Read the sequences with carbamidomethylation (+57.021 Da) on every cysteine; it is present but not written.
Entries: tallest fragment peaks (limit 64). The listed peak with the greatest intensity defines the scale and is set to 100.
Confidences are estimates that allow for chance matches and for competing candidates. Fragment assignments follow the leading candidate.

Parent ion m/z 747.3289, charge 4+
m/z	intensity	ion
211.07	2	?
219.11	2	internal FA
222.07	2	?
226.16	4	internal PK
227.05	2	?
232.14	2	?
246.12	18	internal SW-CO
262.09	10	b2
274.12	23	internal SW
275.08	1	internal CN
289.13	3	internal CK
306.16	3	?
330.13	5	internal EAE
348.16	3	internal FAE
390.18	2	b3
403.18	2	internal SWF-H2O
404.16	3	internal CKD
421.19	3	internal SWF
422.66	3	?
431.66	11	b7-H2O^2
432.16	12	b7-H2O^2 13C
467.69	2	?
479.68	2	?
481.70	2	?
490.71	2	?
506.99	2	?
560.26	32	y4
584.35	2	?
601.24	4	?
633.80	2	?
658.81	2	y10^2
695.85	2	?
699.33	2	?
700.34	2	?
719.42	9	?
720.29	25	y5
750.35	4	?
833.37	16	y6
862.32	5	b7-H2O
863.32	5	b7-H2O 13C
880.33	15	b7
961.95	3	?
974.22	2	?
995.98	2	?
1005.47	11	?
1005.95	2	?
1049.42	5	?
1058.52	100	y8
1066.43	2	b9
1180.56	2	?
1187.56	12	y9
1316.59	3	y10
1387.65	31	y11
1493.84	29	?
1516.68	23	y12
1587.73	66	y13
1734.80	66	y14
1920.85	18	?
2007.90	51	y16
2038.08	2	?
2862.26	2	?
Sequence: TCKDCNTVSWFAEAEEPKLCPQCR (99%)
Modified residues: only the fixed ones
Molecular formula: C124H192N36O42S4
Theoretical neutral mass: 2985.2878 Da
Explained intensity: 81%
Bond coverage: 15 of 23
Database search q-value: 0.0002
Protein's organism: Nitrososphaera viennensis
Measured neutral mass: 2985.286 Da

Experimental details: The analysed material came from Nitrososphaera viennensis EN76. Recorded for this sample: strain: EN76; material: cells; treatment: copper limitation (TETA chelator); time: 13 days; extract: TRIzol protein extract. Digestion protease: trypsin. Spectrometer: Q Exactive Plus. Fragment peaks have been charge-reduced to 1+ wherever their charge could be determined.